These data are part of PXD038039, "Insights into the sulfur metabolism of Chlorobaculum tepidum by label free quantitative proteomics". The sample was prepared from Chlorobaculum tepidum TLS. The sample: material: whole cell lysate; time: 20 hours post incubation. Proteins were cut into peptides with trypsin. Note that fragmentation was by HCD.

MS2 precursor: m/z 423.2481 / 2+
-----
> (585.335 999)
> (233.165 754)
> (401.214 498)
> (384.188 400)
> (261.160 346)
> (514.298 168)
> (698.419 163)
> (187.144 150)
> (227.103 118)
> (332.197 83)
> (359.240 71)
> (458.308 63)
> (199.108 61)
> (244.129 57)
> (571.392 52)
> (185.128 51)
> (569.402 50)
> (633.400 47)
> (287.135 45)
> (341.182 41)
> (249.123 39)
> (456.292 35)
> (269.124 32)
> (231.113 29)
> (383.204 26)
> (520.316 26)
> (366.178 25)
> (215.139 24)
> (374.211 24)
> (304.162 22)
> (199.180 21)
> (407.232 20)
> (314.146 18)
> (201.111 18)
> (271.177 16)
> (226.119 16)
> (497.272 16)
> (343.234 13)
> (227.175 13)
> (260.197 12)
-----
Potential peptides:
1. FLAIPER (prob. 99%)
Intensity explained: 80%
Source protein: Small ribosomal subunit protein uS4 (rpsD, P59129)
Protein positions: 179-185
Cleavage: one end was not made by the enzyme
Order taken from the database: E6-R7
Fragment ions: internal LA (185.13), internal PE-CO (199.11), internal PE (227.10), a2 (233.17), b2 (261.16), y2-NH3 (287.14), y2 (304.16), b3 (332.20), y3-H2O (383.20), y3-NH3 (384.19), y3 (401.21), y4-NH3 (497.27), y4 (514.30), y5 (585.34), y6 (698.42)